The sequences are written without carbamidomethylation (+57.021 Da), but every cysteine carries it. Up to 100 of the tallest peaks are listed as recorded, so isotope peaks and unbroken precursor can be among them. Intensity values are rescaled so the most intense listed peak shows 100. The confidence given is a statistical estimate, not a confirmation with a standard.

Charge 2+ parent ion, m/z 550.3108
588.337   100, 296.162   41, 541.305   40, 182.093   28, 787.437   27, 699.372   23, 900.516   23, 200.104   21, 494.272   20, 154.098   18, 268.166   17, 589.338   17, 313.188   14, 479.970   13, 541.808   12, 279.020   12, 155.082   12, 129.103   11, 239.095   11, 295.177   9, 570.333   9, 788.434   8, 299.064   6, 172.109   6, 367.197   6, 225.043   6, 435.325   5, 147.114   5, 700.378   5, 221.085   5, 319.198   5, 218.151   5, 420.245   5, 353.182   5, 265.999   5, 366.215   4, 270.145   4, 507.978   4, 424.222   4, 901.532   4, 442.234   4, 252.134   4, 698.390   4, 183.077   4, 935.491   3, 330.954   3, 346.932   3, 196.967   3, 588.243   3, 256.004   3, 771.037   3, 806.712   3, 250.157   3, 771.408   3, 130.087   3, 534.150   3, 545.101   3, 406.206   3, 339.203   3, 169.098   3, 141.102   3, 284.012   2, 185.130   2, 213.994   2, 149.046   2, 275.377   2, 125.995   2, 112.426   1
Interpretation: QAIAQPATTAK
Posterior probability: 99%
Modified residues: none
Molecular formula: C47H82N14O16
Calculated monoisotopic mass: 1098.6033 Da
Explained intensity: 73%
Cleavages seen: 7 of 10
Source protein: Alpha-ketoglutarate-dependent dioxygenase alkB homolog 3 (ALKBH3, Q96Q83)
Location: 21-31
Observed mass: 1098.607 Da
Ion assignments:
y1-H2O 129.103
y1-NH3 130.087
PA-CO internal 141.102
y1 147.114
PA internal 169.098
a2 172.109
b2-H2O 182.093
b2-NH3 183.077
AI internal 185.130
b2 200.104
y2 218.151
PAT-H2O internal 252.134
PAT internal 270.145
b3-H2O 295.177
b3-NH3 296.162
b3 313.188
y3 319.198
b4-H2O 366.215
b4-NH3 367.197
y4 420.245
PATTA internal 442.234
b5-H2O 494.272
parent-H2O^2 541.305
parent-H2O^2 M+1 541.808
y6-H2O 570.333
y6 588.337
y6 M+1 589.338
y7-H2O 698.390
y7-NH3 699.372
y7-NH3 M+1 700.378
y8 787.437
y8 M+1 788.434
y9 900.516
b10-H2O 935.491

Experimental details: The sample is from Homo sapiens. Precursor fragmentation: HCD.